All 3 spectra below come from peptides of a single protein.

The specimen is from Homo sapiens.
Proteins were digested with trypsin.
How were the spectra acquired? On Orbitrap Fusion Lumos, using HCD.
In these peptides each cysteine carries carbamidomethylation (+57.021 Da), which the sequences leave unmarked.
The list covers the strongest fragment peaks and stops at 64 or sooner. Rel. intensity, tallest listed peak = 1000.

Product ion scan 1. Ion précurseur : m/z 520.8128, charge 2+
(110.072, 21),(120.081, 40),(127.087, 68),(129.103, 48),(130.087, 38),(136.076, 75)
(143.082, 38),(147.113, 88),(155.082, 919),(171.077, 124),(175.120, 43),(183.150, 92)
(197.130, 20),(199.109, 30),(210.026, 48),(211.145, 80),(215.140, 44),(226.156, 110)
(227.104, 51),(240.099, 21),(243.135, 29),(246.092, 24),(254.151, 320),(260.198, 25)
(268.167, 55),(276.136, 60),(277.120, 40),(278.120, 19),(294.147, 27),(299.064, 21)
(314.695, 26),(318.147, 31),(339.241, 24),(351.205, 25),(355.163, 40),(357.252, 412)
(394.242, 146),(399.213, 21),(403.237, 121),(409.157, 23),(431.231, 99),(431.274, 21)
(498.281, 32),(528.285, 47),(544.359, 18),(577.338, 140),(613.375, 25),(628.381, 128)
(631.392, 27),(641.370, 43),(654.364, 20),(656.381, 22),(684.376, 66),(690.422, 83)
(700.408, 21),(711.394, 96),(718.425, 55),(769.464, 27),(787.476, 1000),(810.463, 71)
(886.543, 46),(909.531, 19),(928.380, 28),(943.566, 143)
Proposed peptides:
* PGVPLGYPIK | 0.99
Fragment ions:
  147.113 y1 +K
  260.198 y2 +I
  357.252 y3 +P
  577.338 y5 +GY
  690.422 y6 +L
  787.476 y7 +P
  394.242 y7^2
  886.543 y8 +V
  943.566 y9 +G
  155.082 b2 +PG
  254.151 b3 +V
  351.205 b4 +P
  684.376 b7 +LGY
  129.103 y1-18
  130.087 y1-17
  339.241 y3-18
  127.087 a2
  226.156 a3
  656.381 a7
  183.150 int. PL-28
  197.130 int. VP
  211.145 int. PL
  268.167 int. PLG
  318.147 int. GYP
  431.231 int. PLGY
  528.285 int. PLGYP
  641.370 int. PLGYPI
  136.076 immonium Y

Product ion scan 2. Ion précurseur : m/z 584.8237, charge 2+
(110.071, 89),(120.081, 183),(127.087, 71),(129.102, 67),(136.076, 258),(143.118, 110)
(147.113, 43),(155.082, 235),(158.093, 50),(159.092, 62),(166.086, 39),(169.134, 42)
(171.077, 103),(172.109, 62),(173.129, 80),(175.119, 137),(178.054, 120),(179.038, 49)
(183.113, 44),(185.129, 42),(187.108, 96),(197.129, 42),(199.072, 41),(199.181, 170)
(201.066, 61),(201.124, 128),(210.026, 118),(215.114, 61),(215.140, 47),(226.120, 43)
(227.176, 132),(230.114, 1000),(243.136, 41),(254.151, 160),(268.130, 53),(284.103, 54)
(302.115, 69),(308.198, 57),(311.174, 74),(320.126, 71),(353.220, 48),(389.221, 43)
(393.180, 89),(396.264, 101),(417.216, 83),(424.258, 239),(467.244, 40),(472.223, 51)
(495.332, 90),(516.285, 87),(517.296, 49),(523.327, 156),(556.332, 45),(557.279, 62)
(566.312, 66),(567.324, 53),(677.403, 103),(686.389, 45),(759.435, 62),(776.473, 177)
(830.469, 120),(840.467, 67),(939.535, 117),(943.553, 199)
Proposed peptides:
* VPGVGLPGVYPGG | 0.99
Fragment ions:
  230.114 y3 +PGG
  393.180 y4 +Y
  197.129 b2 +VP
  254.151 b3 +G
  353.220 b4 +V
  523.327 b6 +GL
  677.403 b8 +PG
  776.473 b9 +V
  939.535 b10 +Y
  169.134 a2
  495.332 a6
  311.174 int. PGVG
  417.216 int. PGVY
  424.258 int. PGVGL
  136.076 immonium Y

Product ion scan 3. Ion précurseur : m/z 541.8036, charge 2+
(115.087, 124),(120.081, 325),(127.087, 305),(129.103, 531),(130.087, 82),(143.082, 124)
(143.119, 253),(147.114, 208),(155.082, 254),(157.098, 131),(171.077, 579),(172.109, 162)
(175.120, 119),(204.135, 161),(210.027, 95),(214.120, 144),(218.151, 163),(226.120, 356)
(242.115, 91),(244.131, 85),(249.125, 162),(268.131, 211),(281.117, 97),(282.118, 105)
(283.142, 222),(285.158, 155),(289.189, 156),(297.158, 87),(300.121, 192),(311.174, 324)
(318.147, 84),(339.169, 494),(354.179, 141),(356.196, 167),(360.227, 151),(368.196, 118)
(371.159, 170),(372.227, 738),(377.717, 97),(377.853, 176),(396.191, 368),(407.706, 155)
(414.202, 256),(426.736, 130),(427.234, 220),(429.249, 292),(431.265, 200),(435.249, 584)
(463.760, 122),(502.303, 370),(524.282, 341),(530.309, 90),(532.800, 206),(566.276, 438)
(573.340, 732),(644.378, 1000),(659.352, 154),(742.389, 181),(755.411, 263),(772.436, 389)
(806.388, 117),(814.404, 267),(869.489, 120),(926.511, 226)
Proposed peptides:
* GVGPQAAAAAAAK | 0.99
Fragment ions:
  147.114 y1 +K
  218.151 y2 +A
  289.189 y3 +A
  360.227 y4 +A
  431.265 y5 +A
  502.303 y6 +A
  573.340 y7 +A
  644.378 y8 +A
  772.436 y9 +Q
  869.489 y10 +P
  435.249 y10^2
  926.511 y11 +G
  463.760 y11^2
  157.098 b2 +GV
  214.120 b3 +G
  311.174 b4 +P
  130.087 y1-17
  755.411 y9-17
  426.736 y10-17^2
  129.103 a2
  532.800 precursor-18^2
  115.087 int. AA-28
  127.087 int. GP-28
  143.082 int. AA
  155.082 int. GP
  226.120 int. PQ
  283.142 int. GPQ
  285.158 int. AAAA
  297.158 int. PQA
  354.179 int. GPQA
  368.196 int. PQAA

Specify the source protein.
Elastin (ELN, P15502).

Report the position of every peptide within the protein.
VPGVGLPGVYPGG (141-153), PGVPLGYPIK (200-209), GVGPQAAAAAAAK (249-261).

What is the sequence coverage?
They cover 36 of 786 residues (5%).